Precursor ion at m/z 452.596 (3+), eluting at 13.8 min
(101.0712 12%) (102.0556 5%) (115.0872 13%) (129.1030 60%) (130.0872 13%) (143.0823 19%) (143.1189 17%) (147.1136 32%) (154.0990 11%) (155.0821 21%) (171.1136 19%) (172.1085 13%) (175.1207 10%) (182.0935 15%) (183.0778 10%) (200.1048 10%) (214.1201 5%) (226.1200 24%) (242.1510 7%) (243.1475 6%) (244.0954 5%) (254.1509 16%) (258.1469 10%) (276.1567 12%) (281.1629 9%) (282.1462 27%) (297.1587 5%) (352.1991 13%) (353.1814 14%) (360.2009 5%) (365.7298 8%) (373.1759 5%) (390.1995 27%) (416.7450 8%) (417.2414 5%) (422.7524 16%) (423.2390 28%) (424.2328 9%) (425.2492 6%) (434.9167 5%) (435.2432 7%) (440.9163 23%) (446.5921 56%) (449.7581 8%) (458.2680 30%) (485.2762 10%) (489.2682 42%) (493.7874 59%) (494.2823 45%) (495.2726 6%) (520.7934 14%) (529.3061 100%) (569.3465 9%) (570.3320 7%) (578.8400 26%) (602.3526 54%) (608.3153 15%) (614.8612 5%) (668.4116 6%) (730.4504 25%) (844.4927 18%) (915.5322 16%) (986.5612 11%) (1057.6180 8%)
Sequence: QAVAAANKLVNEK
How sure: 0.99
Mods: none | Explained intensity: 80% | Cleavages seen: 11 of 12 | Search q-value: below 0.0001 | Source protein: Branched-chain amino acid ABC transporter substrate-binding protein (C3Y92_19645, A0A4P6HPU2) | Location: 80-92
What each peak is: 147.1136 is y1 +K, 276.1567 is y2 +E, 390.1995 is y3 +N, 489.2682 is y4 +V, 602.3526 is y5 +L, 730.4504 is y6 +K, 365.7298 is y6^2+, 844.4927 is y7 +N, 422.7524 is y7^2+, 915.5322 is y8 +A, 458.2680 is y8^2+, 986.5612 is y9 +A, 493.7874 is y9^2+, 529.3061 is y10^2+ +A, 578.8400 is y11^2+ +V, 200.1048 is b2 +QA, 129.1030 is y1-H2O, 130.0872 is y1-NH3, 258.1469 is y2-H2O, 373.1759 is y3-NH3, 449.7581 is y8-NH3^2+, 485.2762 is y9-NH3^2+, 520.7934 is y10-NH3^2+, 570.3320 is y11-NH3^2+, 182.0935 is b2-H2O, 183.0778 is b2-NH3, 281.1629 is b3-H2O, 282.1462 is b3-NH3, 352.1991 is b4-H2O, 353.1814 is b4-NH3, 423.2390 is b5-H2O, 608.3153 is b7-H2O, 425.2492 is b9-H2O^2+, 101.0712 is a1, 172.1085 is a2, 446.5921 is precursor-H2O^3+, 115.0872 is internal-AA-CO, 143.0823 is internal-AA, 143.1189 is internal-AV-CO, 171.1136 is internal-AV, 214.1201 is internal-VN, 242.1510 is internal-AVA, 243.1475 is internal-NK, 244.0954 is internal-NE, 102.0556 is imm(E)

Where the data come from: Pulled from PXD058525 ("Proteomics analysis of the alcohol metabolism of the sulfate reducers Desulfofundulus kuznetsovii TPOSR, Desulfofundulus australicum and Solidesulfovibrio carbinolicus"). The sample: material: cells; genotype: wild type; treatment: electron donor: methanol; dose: 20 mM; medium: sulfate basal medium with cobalt and vitamin B12; time: mid-exponential phase. Protease for the digest: trypsin. Acquisition details: instrument Orbitrap Exploris 480, fragmentation HCD.